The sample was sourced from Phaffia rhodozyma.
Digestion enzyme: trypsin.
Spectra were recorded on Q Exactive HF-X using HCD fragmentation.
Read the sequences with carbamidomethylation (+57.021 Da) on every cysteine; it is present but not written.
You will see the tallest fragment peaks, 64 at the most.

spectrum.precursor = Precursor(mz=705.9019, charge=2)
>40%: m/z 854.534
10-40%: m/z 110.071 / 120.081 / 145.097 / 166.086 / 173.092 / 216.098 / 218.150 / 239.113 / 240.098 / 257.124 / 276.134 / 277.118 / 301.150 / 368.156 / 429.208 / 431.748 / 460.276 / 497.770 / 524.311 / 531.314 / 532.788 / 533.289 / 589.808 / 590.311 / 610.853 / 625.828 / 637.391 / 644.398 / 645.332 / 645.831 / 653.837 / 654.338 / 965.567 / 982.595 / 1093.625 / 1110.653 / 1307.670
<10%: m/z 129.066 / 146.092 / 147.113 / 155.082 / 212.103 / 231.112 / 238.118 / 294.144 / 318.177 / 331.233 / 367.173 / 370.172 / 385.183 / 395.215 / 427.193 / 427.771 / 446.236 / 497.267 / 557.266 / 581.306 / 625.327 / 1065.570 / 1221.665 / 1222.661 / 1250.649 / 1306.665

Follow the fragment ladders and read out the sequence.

A neutral mass of 1409.789 Da follows from the precursor at m/z 705.9019 with charge 2+.

Beginning at water plus a proton (19.018), read the y ions from the C-terminus:
y1 147.113: +128.095 = K
y2 218.150: +71.037 = A
y3 331.233: +113.083 = L/I
y4 460.276: +129.043 = E
y5 531.314: +71.038 = A
y6 644.398: +113.084 = L/I
y8 854.534: +210.136 = a gap (could be L/I + P, in either order)
y9 982.595: +128.061 = Q
y10 1110.653: +128.058 = Q
Delta mass, final y ion to intact peptide (MH+): 300.14 = a stretch of undetermined residues

b ladder (N-terminus first), start = proton (1.007):
b2 173.092: +172.085 = a gap (could be A + T, in either order)
b3 301.150: +128.058 = Q
b4 429.208: +128.058 = Q
b5 557.266: +128.058 = Q

These steps get as far as [172.085 Da]QQQ[210.136 Da]LAELAK, leaving the gaps open. L stands for leucine or isoleucine, which have the same mass.

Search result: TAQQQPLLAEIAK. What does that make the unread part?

172.085 Da is TA, whose residues add up to 172.085.
210.136 Da is PL, whose residues add up to 210.137.
Calculated mass 1409.788 Da; observed 1409.789 Da.

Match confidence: 0.99
Peak labels: y1+ at 147.11; y2+ at 218.15; y3+ at 331.23; y4+ at 460.28; y5+ at 531.31; y6+ at 644.40; y8+ at 854.53; y8++ at 427.77; y9+ at 982.60; y10+ at 1110.65; b2+ at 173.09; b3+ at 301.15; b4+ at 429.21; b5+ at 557.27; y9-NH3+ at 965.57; y10-NH3+ at 1093.63; y11-H2O++ at 610.85; b2-H2O+ at 155.08; a2+ at 145.10; internal QQQ at 385.18; internal PLLAE at 524.31; internal PLLAEI at 637.39